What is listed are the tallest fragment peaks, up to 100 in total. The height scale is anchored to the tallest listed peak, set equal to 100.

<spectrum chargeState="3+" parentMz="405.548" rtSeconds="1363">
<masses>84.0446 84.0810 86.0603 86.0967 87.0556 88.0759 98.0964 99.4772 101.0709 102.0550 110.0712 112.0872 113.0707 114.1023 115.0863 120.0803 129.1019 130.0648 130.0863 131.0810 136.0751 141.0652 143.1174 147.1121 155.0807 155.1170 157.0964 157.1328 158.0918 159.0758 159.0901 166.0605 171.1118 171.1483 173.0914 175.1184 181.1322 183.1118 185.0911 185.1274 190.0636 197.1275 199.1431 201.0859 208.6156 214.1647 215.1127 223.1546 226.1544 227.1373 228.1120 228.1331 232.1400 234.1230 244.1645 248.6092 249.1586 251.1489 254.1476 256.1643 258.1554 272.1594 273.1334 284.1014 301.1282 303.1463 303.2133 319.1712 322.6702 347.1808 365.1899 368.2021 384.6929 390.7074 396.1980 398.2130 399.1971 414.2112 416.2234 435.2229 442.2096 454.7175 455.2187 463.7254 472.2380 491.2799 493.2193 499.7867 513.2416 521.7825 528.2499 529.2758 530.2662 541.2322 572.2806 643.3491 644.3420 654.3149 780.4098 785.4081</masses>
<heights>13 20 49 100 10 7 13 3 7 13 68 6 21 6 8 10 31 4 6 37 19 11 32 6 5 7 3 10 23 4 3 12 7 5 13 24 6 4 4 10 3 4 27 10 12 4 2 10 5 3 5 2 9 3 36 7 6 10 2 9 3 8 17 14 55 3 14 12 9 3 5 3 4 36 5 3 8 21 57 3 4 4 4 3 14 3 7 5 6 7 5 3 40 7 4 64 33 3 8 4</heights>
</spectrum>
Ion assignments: y1 +R = 175.1184 | y2 +G = 232.1400 | y3 +S = 319.1712 | y4 +P = 416.2234 | y4^2 = 208.6156 | y5 +N = 530.2662 | y6 +L = 643.3491 | y7 +H = 780.4098 | y7^2 = 390.7074 | y8^2 +Y = 472.2380 | b1 +[Carbamidomethyl]-T = 159.0758 | b2 +I = 272.1594 | b3 +Y = 435.2229 | b4 +H = 572.2806 | y1-NH3 = 158.0918 | y2-NH3 = 215.1127 | y4-H2O = 398.2130 | y4-NH3 = 399.1971 | y5-NH3 = 513.2416 | y8-NH3^2 = 463.7254 | b2-H2O = 254.1476 | a1 = 131.0810 | a2 = 244.1645 | int(PS-CO) = 157.0964 | int(PS) = 185.0911 | int(HL-CO) = 223.1546 | int(LN) = 228.1331 | int(HL) = 251.1489 | int(YH-CO) = 273.1334 | int(YH) = 301.1282 | int(HLN) = 365.1899 | int(IYH) = 414.2112 | L/I immonium = 86.0967 | N immonium = 87.0556 | H immonium = 110.0712 | R-NH3 immonium = 112.0872 | Y immonium = 136.0751
Possible sequences: {"[Carbamidomethyl]-TIYHLNPSGR": "85%", "other": "15%"}
Mods: carbamidomethylation on the N-terminus
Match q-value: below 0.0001
From protein: S-adenosylmethionine synthase (PHATRDRAFT_bd913, B7S466)
Residues: 227-236
Organism: Phaeodactylum tricornutum
Observed mass: 1213.622 Da
Order taken from the database: none

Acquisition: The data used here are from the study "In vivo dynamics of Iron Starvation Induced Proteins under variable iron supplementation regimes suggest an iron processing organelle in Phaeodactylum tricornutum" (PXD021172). Material from Phaeodactylum tricornutum was analysed. Sample details: material: cells. Enzyme: trypsin. Mass spectrometer used: Q Exactive Plus.